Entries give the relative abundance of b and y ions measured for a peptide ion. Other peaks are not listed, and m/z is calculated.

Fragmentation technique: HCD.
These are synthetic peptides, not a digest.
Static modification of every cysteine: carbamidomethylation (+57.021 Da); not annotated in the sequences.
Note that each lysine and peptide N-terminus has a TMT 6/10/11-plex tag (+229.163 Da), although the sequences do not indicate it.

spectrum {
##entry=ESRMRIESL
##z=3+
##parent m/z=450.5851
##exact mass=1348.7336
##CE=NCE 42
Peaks
- pk 132.1019 999 <y1>
- pk 219.1339 472 <y2>
- pk 301.6766 611 <b3(2+)>
- pk 359.2128 916 <b1>
- pk 367.1968 139 <b4(2+)>
- pk 445.2474 250 <b5(2+)>
- pk 446.2448 278 <b2>
- pk 452.7553 28 <y7(2+)>
- pk 496.2713 444 <y8(2+)>
- pk 501.7894 55 <b6(2+)>
- pk 566.3107 139 <b7(2+)>
- pk 602.3459 55 <b3>
- pk 617.3617 55 <y5>
- pk 733.3864 166 <b4>
- pk 748.4022 194 <y6>
}

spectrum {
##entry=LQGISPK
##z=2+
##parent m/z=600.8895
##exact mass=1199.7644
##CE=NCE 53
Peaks
- pk 343.2543 999 <b1>
- pk 376.2757 669 <y1>
- pk 471.3128 849 <b2>
- pk 473.3285 979 <y2>
- pk 528.3343 919 <b3>
- pk 560.3605 230 <y3>
- pk 641.4184 180 <b4>
- pk 673.4446 20 <y4>
- pk 728.4504 60 <b5>
- pk 730.4661 50 <y5>
}

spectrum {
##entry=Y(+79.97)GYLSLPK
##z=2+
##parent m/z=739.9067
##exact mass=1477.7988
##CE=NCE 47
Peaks
- pk 376.2757 280 <y1>
- pk 473.1999 280 <b1>
- pk 473.3285 999 <y2>
- pk 530.2213 290 <b2>
- pk 586.4125 50 <y3>
- pk 673.4446 50 <y4>
- pk 693.2847 410 <b3>
- pk 786.5287 20 <y5>
- pk 806.3687 180 <b4>
- pk 893.4008 90 <b5>
}

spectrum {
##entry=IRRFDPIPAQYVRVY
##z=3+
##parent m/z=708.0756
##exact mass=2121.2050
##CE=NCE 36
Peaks
- pk 182.0812 10 <y1>
- pk 328.2319 40 <b3(2+)>
- pk 401.7661 60 <b4(2+)>
- pk 437.2507 10 <y3>
- pk 459.2796 999 <b5(2+)>
- pk 498.2691 10 <y8(2+)>
- pk 507.8059 20 <b6(2+)>
- pk 564.3480 10 <b7(2+)>
- pk 648.3929 20 <b9(2+)>
- pk 699.3824 20 <y5>
- pk 712.4222 30 <b10(2+)>
- pk 793.9539 10 <b11(2+)>
- pk 827.4410 10 <y6>
- pk 898.4781 10 <y7>
- pk 917.5519 10 <b5>
- pk 995.5309 80 <y8>
- pk 1205.6677 270 <y10>
}

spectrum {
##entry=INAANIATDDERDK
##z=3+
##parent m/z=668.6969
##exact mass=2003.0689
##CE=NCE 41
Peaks
- pk 324.2055 250 <y3(2+)>
- pk 343.2543 310 <b1>
- pk 376.2757 549 <y1>
- pk 388.7268 999 <y4(2+)>
- pk 446.2403 330 <y5(2+)>
- pk 457.2972 390 <b2>
- pk 491.3027 350 <y2>
- pk 503.7538 20 <y6(2+)>
- pk 528.3343 509 <b3>
- pk 589.7961 40 <y8(2+)>
- pk 599.3714 500 <b4>
- pk 646.3382 30 <y9(2+)>
- pk 647.4038 50 <y3>
- pk 703.3597 30 <y10(2+)>
- pk 713.4144 939 <b5>
- pk 738.8782 60 <y11(2+)>
- pk 774.3968 50 <y12(2+)>
- pk 776.4464 230 <y4>
- pk 814.9075 40 <b13(2+)>
- pk 826.4984 150 <b6>
- pk 831.4182 120 <y13(2+)>
- pk 891.4733 100 <y5>
- pk 897.5355 90 <b7>
- pk 998.5832 20 <b8>
- pk 1006.5002 40 <y6>
- pk 1107.5480 80 <y7>
- pk 1113.6101 60 <b9>
- pk 1178.5851 160 <y8>
- pk 1228.6371 80 <b10>
- pk 1291.6691 50 <y9>
- pk 1405.7120 60 <y10>
- pk 1476.7491 40 <y11>
- pk 1547.7863 30 <y12>
}

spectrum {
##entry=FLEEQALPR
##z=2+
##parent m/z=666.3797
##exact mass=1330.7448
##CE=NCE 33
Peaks
- pk 175.1190 596 <y1>
- pk 272.1717 903 <y2>
- pk 377.2386 999 <b1>
- pk 385.2558 154 <y3>
- pk 456.2929 173 <y4>
- pk 490.3227 442 <b2>
- pk 584.3515 538 <y5>
- pk 619.3653 692 <b3>
- pk 713.3940 384 <y6>
- pk 748.4079 596 <b4>
- pk 842.4366 192 <y7>
- pk 876.4664 327 <b5>
- pk 947.5035 519 <b6>
- pk 955.5208 307 <y8>
- pk 1060.5876 211 <b7>
}